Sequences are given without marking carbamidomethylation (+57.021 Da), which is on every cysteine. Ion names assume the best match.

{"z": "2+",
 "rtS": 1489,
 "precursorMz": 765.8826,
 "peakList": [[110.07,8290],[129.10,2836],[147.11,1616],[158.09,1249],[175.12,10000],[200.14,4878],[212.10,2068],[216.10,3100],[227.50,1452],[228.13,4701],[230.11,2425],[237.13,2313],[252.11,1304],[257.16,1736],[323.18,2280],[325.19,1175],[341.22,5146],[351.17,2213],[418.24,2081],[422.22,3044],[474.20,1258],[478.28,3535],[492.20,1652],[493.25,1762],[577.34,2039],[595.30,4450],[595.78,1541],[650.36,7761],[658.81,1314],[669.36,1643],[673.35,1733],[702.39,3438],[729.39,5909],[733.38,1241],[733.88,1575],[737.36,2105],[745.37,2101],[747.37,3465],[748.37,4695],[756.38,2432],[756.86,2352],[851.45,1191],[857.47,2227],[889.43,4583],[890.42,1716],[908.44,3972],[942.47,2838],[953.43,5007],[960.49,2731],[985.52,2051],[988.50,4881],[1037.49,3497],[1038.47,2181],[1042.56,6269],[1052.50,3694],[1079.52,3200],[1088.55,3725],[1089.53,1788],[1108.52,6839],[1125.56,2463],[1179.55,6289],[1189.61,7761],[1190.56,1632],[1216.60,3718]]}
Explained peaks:
175.12 y1
1088.55 y12
1216.60 y13
216.10 b3
942.47 y10-H2O
960.49 y10
257.16 y2-NH3
158.09 y1-NH3
Possible identities:
* SGAVQGAGSFGPGSPVR	fairly high, 90%
Precursor mass error: -5.2 ppm | Share of listed intensity explained: 14% | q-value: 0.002 | Species: Bos taurus | Measured neutral mass: 1529.751 Da
Apparently also in the isolation window: VGGHAAEYGAEALER/2 at m/z 765.36, with b5 422.22, y9 1037.49, y10 1108.52, y11 1179.55

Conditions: The sample comes from Bos taurus. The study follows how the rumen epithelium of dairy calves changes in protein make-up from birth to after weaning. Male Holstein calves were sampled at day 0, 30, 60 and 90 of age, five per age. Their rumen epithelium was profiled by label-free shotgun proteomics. Sample conditions: strain: Holstein; material: rumen epithelium. For digestion, trypsin was used. Which instrument and fragmentation? Q Exactive HF and HCD.